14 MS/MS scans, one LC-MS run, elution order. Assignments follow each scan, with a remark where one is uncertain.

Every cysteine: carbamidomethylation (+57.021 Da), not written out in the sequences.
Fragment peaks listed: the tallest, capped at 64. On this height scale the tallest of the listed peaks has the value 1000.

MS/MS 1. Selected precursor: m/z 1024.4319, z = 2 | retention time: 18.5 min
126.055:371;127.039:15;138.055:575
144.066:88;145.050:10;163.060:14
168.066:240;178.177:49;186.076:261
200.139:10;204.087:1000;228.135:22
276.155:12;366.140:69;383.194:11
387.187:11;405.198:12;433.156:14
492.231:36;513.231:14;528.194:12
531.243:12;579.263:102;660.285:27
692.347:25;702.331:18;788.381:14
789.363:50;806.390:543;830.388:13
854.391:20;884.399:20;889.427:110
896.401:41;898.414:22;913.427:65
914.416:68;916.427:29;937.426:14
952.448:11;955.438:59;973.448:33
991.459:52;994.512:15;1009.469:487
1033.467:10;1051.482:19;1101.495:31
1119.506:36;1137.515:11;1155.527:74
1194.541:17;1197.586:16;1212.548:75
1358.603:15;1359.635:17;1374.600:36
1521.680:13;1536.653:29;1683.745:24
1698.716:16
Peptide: N[+1241.4545]ISSEEK (90%)
Cleavages seen: 6 of 6
Residues the ladder does not order: none
Annotated peaks: 138.055 is HexNAc fragment oxonium; 144.066 is HexNAc fragment oxonium; 168.066 is HexNAc-2H2O oxonium; 186.076 is HexNAc-H2O oxonium; 200.139 is a2; 204.087 is HexNAc oxonium; 228.135 is b2; 276.155 is y2; 366.140 is HexHexNAc oxonium; 387.187 is y3-18; 405.198 is y3; 433.156 is internal SSEE; 492.231 is y4; 513.231 is b5-18; 528.194 is Hex2HexNAc oxonium; 531.243 is b5; 579.263 is y5; 660.285 is b6; 692.347 is y6; 806.390 is Y0; 1009.469 is Y1; 1155.527 is Y1+Fuc; 1212.548 is Y2; 1358.603 is Y2+Fuc; 1374.600 is Y3; 1536.653 is Y4; 1698.716 is Y5

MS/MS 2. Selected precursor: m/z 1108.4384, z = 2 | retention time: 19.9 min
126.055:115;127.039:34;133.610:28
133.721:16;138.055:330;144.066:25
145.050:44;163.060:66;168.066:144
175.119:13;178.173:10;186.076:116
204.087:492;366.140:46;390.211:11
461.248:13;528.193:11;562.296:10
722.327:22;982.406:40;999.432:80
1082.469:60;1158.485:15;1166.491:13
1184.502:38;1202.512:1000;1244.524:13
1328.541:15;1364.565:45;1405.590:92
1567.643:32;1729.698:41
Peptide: YN[+1216.4229]CTATNR (90%)
Cleavages seen: 5 of 7
Residues the ladder does not order: Y1-N2, T6-N7
Annotated peaks: 138.055 is HexNAc fragment oxonium; 144.066 is HexNAc fragment oxonium; 168.066 is HexNAc-2H2O oxonium; 175.119 is y1; 186.076 is HexNAc-H2O oxonium; 204.087 is HexNAc oxonium; 366.140 is HexHexNAc oxonium; 390.211 is y3; 461.248 is y4; 528.193 is Hex2HexNAc oxonium; 562.296 is y5; 722.327 is y6; 999.432 is Y0; 1202.512 is Y1; 1405.590 is Y2; 1567.643 is Y3; 1729.698 is Y4

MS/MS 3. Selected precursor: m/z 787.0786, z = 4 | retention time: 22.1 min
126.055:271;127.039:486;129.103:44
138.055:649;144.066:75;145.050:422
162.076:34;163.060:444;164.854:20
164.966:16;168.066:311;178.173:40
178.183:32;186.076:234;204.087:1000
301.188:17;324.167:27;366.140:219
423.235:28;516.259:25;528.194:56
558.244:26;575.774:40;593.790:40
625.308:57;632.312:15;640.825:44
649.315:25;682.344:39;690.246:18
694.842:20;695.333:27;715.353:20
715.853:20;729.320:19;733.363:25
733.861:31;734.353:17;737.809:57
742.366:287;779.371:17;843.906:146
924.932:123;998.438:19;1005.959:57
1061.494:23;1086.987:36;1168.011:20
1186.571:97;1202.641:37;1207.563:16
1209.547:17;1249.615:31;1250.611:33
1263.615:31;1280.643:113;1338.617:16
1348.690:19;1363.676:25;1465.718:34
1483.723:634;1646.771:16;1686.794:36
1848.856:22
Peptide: VSHVLN[+1864.6342]DTHMK (90%)
Cleavages seen: 3 of 10
Residues the ladder does not order: V1-H3, L5-D7, T8-K11
Annotated peaks: 129.103 is y1-18; 138.055 is HexNAc fragment oxonium; 144.066 is HexNAc fragment oxonium; 168.066 is HexNAc-2H2O oxonium; 186.076 is HexNAc-H2O oxonium; 204.087 is HexNAc oxonium; 324.167 is b3; 366.140 is HexHexNAc oxonium; 423.235 is b4; 516.259 is y4; 528.194 is Hex2HexNAc oxonium; 640.825 is Y0(2+); 742.366 is Y1(2+); 843.906 is Y2(2+); 924.932 is Y3(2+); 1005.959 is Y4(2+); 1086.987 is Y5(2+); 1280.643 is Y0; 1483.723 is Y1; 1686.794 is Y2; 1848.856 is Y3

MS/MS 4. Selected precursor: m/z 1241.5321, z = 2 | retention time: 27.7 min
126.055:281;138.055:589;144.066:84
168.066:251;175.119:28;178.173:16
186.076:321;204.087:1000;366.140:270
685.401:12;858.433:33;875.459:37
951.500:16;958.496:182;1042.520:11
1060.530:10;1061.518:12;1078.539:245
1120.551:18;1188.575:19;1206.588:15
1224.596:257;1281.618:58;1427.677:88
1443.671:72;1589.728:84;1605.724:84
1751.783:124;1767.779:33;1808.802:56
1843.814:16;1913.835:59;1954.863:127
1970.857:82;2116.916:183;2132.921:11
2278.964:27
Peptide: none found

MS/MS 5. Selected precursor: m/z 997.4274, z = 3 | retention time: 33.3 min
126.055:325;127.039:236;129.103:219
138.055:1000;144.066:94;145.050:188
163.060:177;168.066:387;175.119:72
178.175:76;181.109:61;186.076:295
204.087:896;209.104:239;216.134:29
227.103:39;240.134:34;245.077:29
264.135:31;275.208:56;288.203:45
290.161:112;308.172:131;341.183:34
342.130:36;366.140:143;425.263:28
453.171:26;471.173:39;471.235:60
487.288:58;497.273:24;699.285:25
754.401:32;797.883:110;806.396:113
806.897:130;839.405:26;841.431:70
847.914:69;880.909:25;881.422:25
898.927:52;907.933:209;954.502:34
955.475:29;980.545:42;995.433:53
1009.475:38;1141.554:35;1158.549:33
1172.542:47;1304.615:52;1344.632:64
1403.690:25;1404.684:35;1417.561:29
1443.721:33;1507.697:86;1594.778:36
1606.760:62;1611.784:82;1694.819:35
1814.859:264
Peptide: HAVYWN[+1378.4757]SSNQHLR (90%)
Cleavages seen: 9 of 12
Residues the ladder does not order: H1-A2, S8-Q10
Annotated peaks: 138.055 is HexNAc fragment oxonium; 144.066 is HexNAc fragment oxonium; 168.066 is HexNAc-2H2O oxonium; 175.119 is y1; 181.109 is a2; 186.076 is HexNAc-H2O oxonium; 204.087 is HexNAc oxonium; 209.104 is b2; 288.203 is y2; 290.161 is b3-18; 308.172 is b3; 366.140 is HexHexNAc oxonium; 425.263 is y3; 471.235 is b4; 754.401 is y6; 806.396 is Y0(2+); 806.897 is Y0(2+) iso1; 841.431 is y7; 907.933 is Y1(2+); 955.475 is y8; 1009.475 is Y2(2+); 1141.554 is y9; 1304.615 is y10; 1403.690 is y11; 1404.684 is y11 iso1; 1611.784 is Y0; 1814.859 is Y1

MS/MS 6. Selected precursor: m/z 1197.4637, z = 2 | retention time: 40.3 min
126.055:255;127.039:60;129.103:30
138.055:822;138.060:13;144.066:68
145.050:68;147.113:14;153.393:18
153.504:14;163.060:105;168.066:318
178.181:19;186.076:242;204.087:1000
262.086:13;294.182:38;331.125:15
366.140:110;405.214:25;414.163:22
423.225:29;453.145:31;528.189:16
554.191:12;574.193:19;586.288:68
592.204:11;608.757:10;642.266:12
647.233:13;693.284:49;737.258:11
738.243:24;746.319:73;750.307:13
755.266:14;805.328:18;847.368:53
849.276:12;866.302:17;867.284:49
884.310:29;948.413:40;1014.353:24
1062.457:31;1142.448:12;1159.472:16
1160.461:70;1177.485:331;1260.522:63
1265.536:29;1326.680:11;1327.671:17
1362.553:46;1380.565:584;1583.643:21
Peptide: DN[+1216.4229]TTCYEFK (90%)
Cleavages seen: 8 of 8
Residues the ladder does not order: none
Annotated peaks: 129.103 is y1-18; 138.055 is HexNAc fragment oxonium; 144.066 is HexNAc fragment oxonium; 147.113 is y1; 168.066 is HexNAc-2H2O oxonium; 186.076 is HexNAc-H2O oxonium; 204.087 is HexNAc oxonium; 262.086 is internal TC; 294.182 is y2; 331.125 is b3; 366.140 is HexHexNAc oxonium; 405.214 is y3-18; 414.163 is b4-18; 423.225 is y3; 453.145 is internal CYE; 528.189 is Hex2HexNAc oxonium; 554.191 is internal TCYE; 574.193 is b5-18; 586.288 is y4; 592.204 is b5; 737.258 is b6-18; 738.243 is b6-17; 746.319 is y5; 755.266 is b6; 847.368 is y6; 866.302 is b7-18; 867.284 is b7-17; 884.310 is b7; 948.413 is y7; 1014.353 is b8-17; 1062.457 is y8; 1177.485 is Y0; 1380.565 is Y1; 1583.643 is Y2

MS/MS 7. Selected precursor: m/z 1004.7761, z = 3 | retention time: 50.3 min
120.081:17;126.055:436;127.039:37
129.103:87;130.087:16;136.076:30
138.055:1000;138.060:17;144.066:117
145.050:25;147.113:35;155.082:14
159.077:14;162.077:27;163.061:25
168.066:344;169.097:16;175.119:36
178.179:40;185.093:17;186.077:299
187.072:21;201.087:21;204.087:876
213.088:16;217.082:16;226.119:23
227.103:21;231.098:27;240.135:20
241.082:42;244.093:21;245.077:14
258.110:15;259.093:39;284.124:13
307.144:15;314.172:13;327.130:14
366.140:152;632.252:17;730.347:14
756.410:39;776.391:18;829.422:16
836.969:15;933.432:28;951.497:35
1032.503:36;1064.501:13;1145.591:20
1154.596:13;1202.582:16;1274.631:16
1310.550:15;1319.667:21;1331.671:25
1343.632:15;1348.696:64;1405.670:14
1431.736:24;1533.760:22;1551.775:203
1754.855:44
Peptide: TN[+1663.6082]YTLHVIEMK (90%)
Cleavages seen: 4 of 10
Residues the ladder does not order: T1-L5, I8-M10
Annotated peaks: 129.103 is y1-18; 130.087 is y1-17; 136.076 is immonium Y; 138.055 is HexNAc fragment oxonium; 144.066 is HexNAc fragment oxonium; 147.113 is y1; 168.066 is HexNAc-2H2O oxonium; 186.077 is HexNAc-H2O oxonium; 204.087 is HexNAc oxonium; 366.140 is HexHexNAc oxonium; 730.347 is b6; 756.410 is y6; 776.391 is Y1(2+); 829.422 is b7; 1202.582 is b10; 1348.696 is Y0; 1551.775 is Y1; 1754.855 is Y2

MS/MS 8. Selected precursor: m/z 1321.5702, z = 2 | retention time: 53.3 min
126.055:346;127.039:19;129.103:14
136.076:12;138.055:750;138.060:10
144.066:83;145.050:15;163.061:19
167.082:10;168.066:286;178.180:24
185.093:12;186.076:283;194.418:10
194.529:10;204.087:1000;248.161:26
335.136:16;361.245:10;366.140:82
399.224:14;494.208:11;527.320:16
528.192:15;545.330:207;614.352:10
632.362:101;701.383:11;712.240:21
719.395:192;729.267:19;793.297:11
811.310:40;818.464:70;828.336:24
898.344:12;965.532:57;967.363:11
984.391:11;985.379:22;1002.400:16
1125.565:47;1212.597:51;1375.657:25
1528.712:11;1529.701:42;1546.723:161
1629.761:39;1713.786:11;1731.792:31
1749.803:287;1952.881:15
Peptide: GN[+1095.3966]YSCFVSSPSITK (90%)
Cleavages seen: 10 of 13
Residues the ladder does not order: G1-N2, P10-S11, T13-K14
Annotated peaks: 129.103 is y1-18; 136.076 is immonium Y; 138.055 is HexNAc fragment oxonium; 144.066 is HexNAc fragment oxonium; 167.082 is internal SP-18; 168.066 is HexNAc-2H2O oxonium; 185.093 is internal SP; 186.076 is HexNAc-H2O oxonium; 204.087 is HexNAc oxonium; 248.161 is y2; 335.136 is b3; 361.245 is y3; 366.140 is HexHexNAc oxonium; 399.224 is internal PSIT; 494.208 is internal SCFV; 527.320 is y5-18; 528.192 is Hex2HexNAc oxonium; 545.330 is y5; 614.352 is y6-18; 632.362 is y6; 701.383 is y7-18; 712.240 is b6-17; 719.395 is y7; 729.267 is b6; 811.310 is b7-17; 818.464 is y8; 828.336 is b7; 898.344 is b8-17; 965.532 is y9; 984.391 is b9-18; 985.379 is b9-17; 1002.400 is b9; 1125.565 is y10; 1212.597 is y11; 1375.657 is y12; 1546.723 is Y0; 1749.803 is Y1; 1952.881 is Y2

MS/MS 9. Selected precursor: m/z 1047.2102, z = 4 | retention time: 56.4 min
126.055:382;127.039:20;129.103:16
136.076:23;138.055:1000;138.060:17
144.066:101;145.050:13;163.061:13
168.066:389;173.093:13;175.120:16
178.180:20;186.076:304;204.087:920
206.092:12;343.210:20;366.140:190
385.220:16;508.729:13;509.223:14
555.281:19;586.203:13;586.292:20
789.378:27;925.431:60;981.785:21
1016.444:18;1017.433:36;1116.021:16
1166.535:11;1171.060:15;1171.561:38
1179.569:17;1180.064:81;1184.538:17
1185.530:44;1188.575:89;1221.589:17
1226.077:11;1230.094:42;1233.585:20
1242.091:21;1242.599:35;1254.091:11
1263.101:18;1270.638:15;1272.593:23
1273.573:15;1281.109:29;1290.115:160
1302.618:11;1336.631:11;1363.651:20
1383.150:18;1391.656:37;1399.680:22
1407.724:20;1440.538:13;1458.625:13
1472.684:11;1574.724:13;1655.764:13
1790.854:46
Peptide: HNFRPGTDFVVEYIDSNHTK carrying about 1810 Da of N-glycan of unsettled composition (90%)
Annotated peaks: 129.103 is y1-18; 136.076 is immonium Y; 138.055 is HexNAc fragment oxonium; 144.066 is HexNAc fragment oxonium; 168.066 is HexNAc-2H2O oxonium; 186.076 is HexNAc-H2O oxonium; 204.087 is HexNAc oxonium; 366.140 is HexHexNAc oxonium; 385.220 is y3; 555.281 is b4; 586.292 is y5; 925.431 is b8; 1171.561 is b10; 1270.638 is b11; 1290.115 is Y1(2+); 1391.656 is Y2(2+); 1399.680 is b12; 1472.684 is Y3(2+); 1790.854 is b15

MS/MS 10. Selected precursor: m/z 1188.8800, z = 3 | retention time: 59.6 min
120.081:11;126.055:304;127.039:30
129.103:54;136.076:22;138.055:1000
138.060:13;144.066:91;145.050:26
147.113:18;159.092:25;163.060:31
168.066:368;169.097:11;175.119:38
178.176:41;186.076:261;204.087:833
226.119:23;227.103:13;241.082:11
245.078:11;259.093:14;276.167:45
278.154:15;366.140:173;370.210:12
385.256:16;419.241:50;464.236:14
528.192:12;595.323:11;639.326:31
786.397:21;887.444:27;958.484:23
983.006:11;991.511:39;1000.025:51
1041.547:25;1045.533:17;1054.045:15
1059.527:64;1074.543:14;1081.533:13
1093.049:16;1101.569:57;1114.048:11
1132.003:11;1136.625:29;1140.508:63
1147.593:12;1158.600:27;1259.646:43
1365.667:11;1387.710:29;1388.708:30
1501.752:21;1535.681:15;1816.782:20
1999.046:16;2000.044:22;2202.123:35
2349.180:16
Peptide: VGVNKNQTVTATFGYPFR with an N-glycan of about 1566 Da, composition not settled (90%)
Annotated peaks: 120.081 is immonium F; 129.103 is a2; 136.076 is immonium Y; 138.055 is HexNAc fragment oxonium; 144.066 is HexNAc fragment oxonium; 168.066 is HexNAc-2H2O oxonium; 175.119 is y1; 186.076 is HexNAc-H2O oxonium; 204.087 is HexNAc oxonium; 366.140 is HexHexNAc oxonium; 370.210 is b4; 419.241 is y3; 528.192 is Hex2HexNAc oxonium; 595.323 is b6-17; 639.326 is y5; 786.397 is y6; 887.444 is y7; 958.484 is y8; 1000.025 is Y0(2+); 1059.527 is y9; 1101.569 is Y1(2+); 1158.600 is y10; 1259.646 is y11; 1387.710 is y12; 1388.708 is y12 iso1; 1501.752 is y13; 1999.046 is Y0; 2000.044 is Y0 iso1; 2202.123 is Y1

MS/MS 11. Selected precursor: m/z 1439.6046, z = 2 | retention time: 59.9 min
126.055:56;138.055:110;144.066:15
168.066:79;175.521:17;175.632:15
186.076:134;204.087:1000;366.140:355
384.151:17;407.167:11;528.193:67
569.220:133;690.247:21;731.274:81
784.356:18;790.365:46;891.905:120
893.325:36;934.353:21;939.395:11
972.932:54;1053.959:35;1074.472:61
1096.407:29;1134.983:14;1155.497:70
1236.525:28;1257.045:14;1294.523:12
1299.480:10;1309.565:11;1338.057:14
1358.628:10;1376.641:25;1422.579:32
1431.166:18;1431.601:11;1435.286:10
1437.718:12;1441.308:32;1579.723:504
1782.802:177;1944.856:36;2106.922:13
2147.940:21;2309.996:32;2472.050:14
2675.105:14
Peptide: no reliable match

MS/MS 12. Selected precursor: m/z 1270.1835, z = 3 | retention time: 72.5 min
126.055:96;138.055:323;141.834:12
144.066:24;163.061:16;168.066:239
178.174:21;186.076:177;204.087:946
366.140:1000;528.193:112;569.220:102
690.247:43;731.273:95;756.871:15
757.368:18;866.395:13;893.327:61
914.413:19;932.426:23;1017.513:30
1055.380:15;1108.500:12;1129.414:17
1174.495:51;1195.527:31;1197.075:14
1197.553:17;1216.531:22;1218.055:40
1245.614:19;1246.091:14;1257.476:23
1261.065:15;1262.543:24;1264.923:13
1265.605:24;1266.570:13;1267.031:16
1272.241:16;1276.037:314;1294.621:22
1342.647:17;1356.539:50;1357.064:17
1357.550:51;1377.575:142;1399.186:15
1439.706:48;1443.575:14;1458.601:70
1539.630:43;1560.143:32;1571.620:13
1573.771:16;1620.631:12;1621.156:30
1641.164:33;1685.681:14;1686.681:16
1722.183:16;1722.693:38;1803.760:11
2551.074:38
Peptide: DEGDYFCELQVSGANPM[+15.9949]SSN[+1444.5339]K (90%)
Cleavages seen: 6 of 20
Residues the ladder does not order: D1-L9, G13-A14, P16-K21
Annotated peaks: 138.055 is HexNAc fragment oxonium; 144.066 is HexNAc fragment oxonium; 168.066 is HexNAc-2H2O oxonium; 186.076 is HexNAc-H2O oxonium; 204.087 is HexNAc oxonium; 366.140 is HexHexNAc oxonium; 528.193 is Hex2HexNAc oxonium; 1129.414 is b9; 1257.476 is b10; 1356.539 is b11; 1357.064 is Y1+Fuc(2+); 1357.550 is b11 iso1; 1443.575 is b12; 1458.601 is Y2+Fuc(2+); 1571.620 is b14; 1685.681 is b15; 1686.681 is b15 iso1

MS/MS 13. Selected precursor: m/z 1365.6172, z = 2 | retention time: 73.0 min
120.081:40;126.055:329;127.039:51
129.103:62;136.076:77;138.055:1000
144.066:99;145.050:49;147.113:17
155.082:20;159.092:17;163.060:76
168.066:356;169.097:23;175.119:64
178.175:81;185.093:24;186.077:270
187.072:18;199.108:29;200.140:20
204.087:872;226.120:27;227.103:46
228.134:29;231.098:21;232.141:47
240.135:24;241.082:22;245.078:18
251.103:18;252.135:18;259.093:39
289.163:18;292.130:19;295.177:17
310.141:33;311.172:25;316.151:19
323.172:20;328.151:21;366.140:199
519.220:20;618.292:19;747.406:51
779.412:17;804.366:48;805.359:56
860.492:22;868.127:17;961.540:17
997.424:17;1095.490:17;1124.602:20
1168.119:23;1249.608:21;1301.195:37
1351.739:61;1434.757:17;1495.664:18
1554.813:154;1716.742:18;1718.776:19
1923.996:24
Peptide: INYTINIMELK with an N-glycan of about 1378 Da, composition not settled (90%)
Annotated peaks: 129.103 is y1-18; 136.076 is immonium Y; 138.055 is HexNAc fragment oxonium; 144.066 is HexNAc fragment oxonium; 147.113 is y1; 168.066 is HexNAc-2H2O oxonium; 186.077 is HexNAc-H2O oxonium; 200.140 is a2; 204.087 is HexNAc oxonium; 228.134 is b2; 366.140 is HexHexNAc oxonium; 747.406 is y6; 860.492 is y7; 961.540 is y8; 1124.602 is y9; 1351.739 is Y0; 1554.813 is Y1

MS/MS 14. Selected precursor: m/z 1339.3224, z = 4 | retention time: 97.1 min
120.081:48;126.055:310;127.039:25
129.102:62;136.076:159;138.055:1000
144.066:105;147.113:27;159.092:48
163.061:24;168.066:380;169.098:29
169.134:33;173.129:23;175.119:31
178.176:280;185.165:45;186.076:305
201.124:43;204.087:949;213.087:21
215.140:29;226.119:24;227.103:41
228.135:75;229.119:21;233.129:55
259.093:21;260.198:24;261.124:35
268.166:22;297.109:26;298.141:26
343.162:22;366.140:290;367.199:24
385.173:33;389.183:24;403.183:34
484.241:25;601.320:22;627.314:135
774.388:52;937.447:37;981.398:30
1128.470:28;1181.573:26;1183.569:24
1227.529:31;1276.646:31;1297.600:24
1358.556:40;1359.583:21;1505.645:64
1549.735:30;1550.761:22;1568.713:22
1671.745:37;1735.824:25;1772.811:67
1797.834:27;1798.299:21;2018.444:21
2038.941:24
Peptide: no confident match

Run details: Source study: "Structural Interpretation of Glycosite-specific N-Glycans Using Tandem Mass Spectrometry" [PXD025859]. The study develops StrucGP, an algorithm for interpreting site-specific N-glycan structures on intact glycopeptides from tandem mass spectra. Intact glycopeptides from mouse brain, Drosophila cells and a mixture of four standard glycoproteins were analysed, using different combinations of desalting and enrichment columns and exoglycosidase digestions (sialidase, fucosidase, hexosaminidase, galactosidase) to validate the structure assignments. Protease for the digest: trypsin. Fragmentation was carried out by HCD, with Orbitrap Fusion Lumos as the instrument.